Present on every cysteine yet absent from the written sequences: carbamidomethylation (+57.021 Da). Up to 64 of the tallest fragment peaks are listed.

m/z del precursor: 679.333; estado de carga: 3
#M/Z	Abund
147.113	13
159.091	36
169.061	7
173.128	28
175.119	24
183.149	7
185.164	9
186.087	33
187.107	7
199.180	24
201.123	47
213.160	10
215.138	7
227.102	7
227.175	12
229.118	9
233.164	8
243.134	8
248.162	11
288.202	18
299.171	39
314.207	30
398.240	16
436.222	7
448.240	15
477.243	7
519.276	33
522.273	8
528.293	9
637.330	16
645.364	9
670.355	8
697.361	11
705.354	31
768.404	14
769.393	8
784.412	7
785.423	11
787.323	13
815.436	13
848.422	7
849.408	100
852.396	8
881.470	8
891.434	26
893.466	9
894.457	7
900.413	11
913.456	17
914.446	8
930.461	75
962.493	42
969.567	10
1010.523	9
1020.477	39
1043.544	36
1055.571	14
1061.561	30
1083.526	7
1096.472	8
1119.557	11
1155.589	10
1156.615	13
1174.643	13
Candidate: QFDKNGNLVEWWAAETK
Probability correct: 99%
Intensity explained: 19%
Source protein: Neprilysin-2 (100115299, A0A7M7H5N6)
Location: 677-693
Neutral mass: 2034.977 Da
Ion assignments: 147.113 -> y1; 159.091 -> immonium W; 248.162 -> y2; 448.240 -> y4; 519.276 -> y5; 705.354 -> y6; 891.434 -> y7; 900.413 -> b8-NH3; 1020.477 -> y8

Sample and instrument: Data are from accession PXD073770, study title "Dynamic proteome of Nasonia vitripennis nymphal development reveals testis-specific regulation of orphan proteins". The sample derives from Nasonia vitripennis. Proteins were subjected to digestion with trypsin. Data acquired on Q Exactive HF.